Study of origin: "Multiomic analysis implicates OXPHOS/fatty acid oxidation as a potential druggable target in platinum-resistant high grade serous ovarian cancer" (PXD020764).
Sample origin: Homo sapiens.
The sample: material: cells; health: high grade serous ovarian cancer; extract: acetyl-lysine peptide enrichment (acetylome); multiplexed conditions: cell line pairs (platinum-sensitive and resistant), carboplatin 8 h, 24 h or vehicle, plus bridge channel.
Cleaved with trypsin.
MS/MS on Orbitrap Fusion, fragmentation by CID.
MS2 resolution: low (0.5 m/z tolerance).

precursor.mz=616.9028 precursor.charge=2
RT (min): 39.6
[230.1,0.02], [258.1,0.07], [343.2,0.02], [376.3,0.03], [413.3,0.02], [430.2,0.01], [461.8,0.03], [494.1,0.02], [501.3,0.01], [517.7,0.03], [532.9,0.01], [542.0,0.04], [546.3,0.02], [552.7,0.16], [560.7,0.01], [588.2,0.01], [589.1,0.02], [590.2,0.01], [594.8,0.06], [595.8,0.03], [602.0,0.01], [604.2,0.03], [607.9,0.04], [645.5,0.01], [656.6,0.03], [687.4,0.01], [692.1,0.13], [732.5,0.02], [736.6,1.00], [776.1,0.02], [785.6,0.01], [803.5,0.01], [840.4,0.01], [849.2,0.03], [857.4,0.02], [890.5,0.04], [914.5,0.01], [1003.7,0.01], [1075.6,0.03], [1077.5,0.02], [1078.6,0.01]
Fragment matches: 376.3 y1 | 546.3 y2 | 607.9 p-H2O 2+ | 732.5 y4 | 857.4 b6 | 890.5 y6
Rank 1: [+229.1629]-LSASVK[+42.0106]K[+229.1629]
Match confidence: 90%
Could also be: -
Modifications: a TMT 6/10/11-plex tag on the N-terminus, acetylation on K6 and a TMT 6/10/11-plex tag on K7
Calculated mass: 1231.7906 Da
Error: +0.4 ppm
Bonds covered: 4 of 6
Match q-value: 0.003
From protein: Death-inducer obliterator 1 (DIDO1, Q9BTC0)
Location: 874-880
Order not fixed by the main ion series: S2-A3, S4-V5